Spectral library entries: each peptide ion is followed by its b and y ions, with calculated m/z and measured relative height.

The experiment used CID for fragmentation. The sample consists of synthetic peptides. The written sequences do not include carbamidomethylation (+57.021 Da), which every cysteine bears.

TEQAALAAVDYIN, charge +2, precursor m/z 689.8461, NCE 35
```text
231.0975 [1] (b2)
246.1448 [7] (y2)
359.1561 [2] (b3)
409.2082 [5] (y3)
430.1932 [3] (b4)
501.2303 [11] (b5)
524.2351 [84] (y4)
614.3144 [71] (b6)
623.3035 [86] (y5)
694.3406 [2] (y6)
756.3887 [43] (b8)
765.3777 [46] (y7)
855.4570 [100] (b9)
878.4618 [18] (y8)
949.4989 [4] (y9)
970.4840 [7] (b10)
1020.5360 [2] (y10)
1133.5474 [18] (b11)
1148.5946 [1] (y11)
1246.6313 [27] (b12)
```

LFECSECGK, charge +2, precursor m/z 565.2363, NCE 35
```text
204.1343 [3] (y2)
247.1074 [1] (y4^2)
261.1598 [26] (b2)
364.1649 [10] (y3)
370.6387 [1] (y6^2)
390.2024 [8] (b3)
435.1600 [9] (y7^2)
493.2075 [7] (y4)
508.6942 [14] (y8^2)
550.2330 [6] (b4)
580.2396 [15] (y5)
637.2650 [1] (b5)
740.2702 [37] (y6)
766.3076 [3] (b6)
869.3128 [100] (y7)
926.3383 [3] (b7)
983.3597 [1] (b8)
1016.3812 [7] (y8)
```

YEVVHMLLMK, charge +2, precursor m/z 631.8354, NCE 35
```text
278.1533 [13] (y2)
293.1132 [70] (b2)
318.1846 [1] (y5^2)
380.1783 [1] (b6^2)
386.7141 [21] (y6^2)
391.2374 [16] (y3)
392.1816 [44] (b3)
436.2483 [7] (y7^2)
485.7825 [74] (y8^2)
491.2500 [10] (b4)
493.2624 [1] (b8^2)
504.3214 [15] (y4)
550.3038 [18] (y9^2)
635.3619 [3] (y5)
759.3494 [12] (b6)
772.4208 [100] (y6)
871.4893 [81] (y7)
872.4335 [44] (b7)
970.5576 [83] (y8)
985.5176 [28] (b8)
1099.6002 [5] (y9)
1116.5580 [24] (b9)
```

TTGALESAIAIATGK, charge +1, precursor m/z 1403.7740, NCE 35
```text
444.2453 [3] (b5)
489.3031 [14] (y5)
560.3402 [65] (y6)
573.2878 [9] (b6)
660.3199 [5] (b7)
673.4243 [40] (y7)
731.3570 [27] (b8)
744.4614 [23] (y8)
831.4935 [67] (y9)
844.4411 [46] (b9)
915.4782 [100] (b10)
960.5360 [19] (y10)
1028.5623 [76] (b11)
1073.6201 [19] (y11)
1099.5994 [34] (b12)
1144.6572 [12] (y12)
1200.6471 [22] (b13)
1201.6787 [55] (y13)
1257.6685 [12] (b14)
1302.7263 [5] (y14)
```